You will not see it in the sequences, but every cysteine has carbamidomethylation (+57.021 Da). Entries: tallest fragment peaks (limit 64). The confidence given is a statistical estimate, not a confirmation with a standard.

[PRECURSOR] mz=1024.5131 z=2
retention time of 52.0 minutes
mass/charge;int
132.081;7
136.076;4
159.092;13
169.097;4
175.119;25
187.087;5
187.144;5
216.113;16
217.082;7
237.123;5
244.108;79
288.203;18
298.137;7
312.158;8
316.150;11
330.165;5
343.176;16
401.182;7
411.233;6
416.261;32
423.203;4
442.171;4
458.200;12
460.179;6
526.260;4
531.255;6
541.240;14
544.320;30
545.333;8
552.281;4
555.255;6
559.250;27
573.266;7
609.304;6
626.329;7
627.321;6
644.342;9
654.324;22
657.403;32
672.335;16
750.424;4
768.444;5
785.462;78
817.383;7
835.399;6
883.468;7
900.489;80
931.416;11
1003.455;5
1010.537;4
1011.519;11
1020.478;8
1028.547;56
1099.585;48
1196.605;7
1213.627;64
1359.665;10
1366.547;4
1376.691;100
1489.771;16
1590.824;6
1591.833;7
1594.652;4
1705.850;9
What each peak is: 175.119 -> y1 +R, 288.203 -> y2 +L, 416.261 -> y3 +Q, 544.320 -> y4 +Q, 657.403 -> y5 +L, 785.462 -> y6 +Q, 900.489 -> y7 +N[+0.9840], 1028.547 -> y8 +Q, 1099.585 -> y9 +A, 1213.627 -> y10 +N, 1376.691 -> y11 +Y, 1489.771 -> y12 +I, 1590.824 -> y13 +T, 1705.850 -> y14 +D, 244.108 -> b2 +GW, 343.176 -> b3 +V, 458.200 -> b4 +D, 559.250 -> b5 +T, 672.335 -> b6 +I, 835.399 -> b7 +Y, 1020.478 -> b9 +NA, 883.468 -> y7-NH3, 1011.519 -> y8-NH3, 1196.605 -> y10-NH3, 1359.665 -> y11-NH3, 541.240 -> b5-H2O, 654.324 -> b6-H2O, 817.383 -> b7-H2O, 1003.455 -> b9-NH3, 216.113 -> a2, 531.255 -> a5, 644.342 -> a6, 217.082 -> internal DT, 298.137 -> internal VDT-H2O, 312.158 -> internal DTI-H2O, 316.150 -> internal VDT, 330.165 -> internal DTI, 401.182 -> internal WVD, 136.076 -> Y immonium, 159.092 -> W immonium, 1591.833 -> y13 iso1
Rank 1: GWVDTIYNAQN[+0.9840]QLQQLR 98%
Mods: deamidation on N11
Precursor error: -0.3 ppm
Explained intensity: 88%
Cleavages seen: 15 of 16
Source protein: Pleckstrin homology domain-containing family G member 5 (PLEKHG5, O94827)
Residues: 674-690
Taxon: Homo sapiens
Order taken from the database: G1-W2

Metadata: The sample was prepared from Homo sapiens. Protein cleavage by trypsin. Fragmentation | HCD.